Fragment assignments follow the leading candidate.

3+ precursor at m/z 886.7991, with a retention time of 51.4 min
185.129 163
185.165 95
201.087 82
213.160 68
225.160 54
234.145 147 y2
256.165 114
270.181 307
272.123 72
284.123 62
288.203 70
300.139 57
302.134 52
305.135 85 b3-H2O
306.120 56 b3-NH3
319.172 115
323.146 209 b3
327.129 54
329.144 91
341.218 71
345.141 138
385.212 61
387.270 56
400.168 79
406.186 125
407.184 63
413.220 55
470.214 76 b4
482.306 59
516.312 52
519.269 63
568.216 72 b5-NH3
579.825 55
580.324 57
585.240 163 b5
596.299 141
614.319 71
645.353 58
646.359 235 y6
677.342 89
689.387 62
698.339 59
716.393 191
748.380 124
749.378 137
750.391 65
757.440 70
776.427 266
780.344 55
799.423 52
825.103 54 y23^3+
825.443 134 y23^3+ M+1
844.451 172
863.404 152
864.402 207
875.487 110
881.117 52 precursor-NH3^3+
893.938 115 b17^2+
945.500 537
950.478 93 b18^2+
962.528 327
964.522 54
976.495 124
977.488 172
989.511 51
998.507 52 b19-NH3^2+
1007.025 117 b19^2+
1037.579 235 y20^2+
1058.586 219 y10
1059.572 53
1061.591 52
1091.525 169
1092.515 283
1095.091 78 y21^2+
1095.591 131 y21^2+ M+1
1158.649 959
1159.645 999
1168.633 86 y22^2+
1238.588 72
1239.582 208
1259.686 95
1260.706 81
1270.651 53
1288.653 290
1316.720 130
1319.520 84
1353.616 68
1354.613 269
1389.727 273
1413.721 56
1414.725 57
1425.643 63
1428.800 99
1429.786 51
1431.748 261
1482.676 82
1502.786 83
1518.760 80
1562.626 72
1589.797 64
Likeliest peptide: ANHFDPAAIHRVDVGADLLPAMISK
Estimated probability: 90%
Close rivals: -
Elemental formula: C118H188N34O34S
Calculated monoisotopic mass: 2657.3748 Da
Mass error: +0.3 ppm
Matched intensity: 18%
Bonds covered: 9 of 24
Source protein: ABC transporter, substrate-binding protein (FRAAL1556, Q0RQG3)
Location: 151-175
Protein's organism: Frankia alni
Measured neutral mass: 2657.375 Da
Order not fixed by the main ion series: A1-N2, P6-G15, A16-D17, P20-I23, S24-K25
Probable co-eluting peptide: GVLADGTPVSVSGTLVGSR (2+), giving b3 270.181, y3 319.172, b4 341.218, b7 614.319, y8 776.427, y10 962.528, y11 1061.591, y12 1158.649, y14 1316.720, y15 1431.748, y16 1502.786

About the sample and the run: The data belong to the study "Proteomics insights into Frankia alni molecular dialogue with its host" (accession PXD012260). The sample comes from Frankia alni ACN14a. The sample: strain: ACN14a. Cleavage enzyme: trypsin. Acquired on Q Exactive.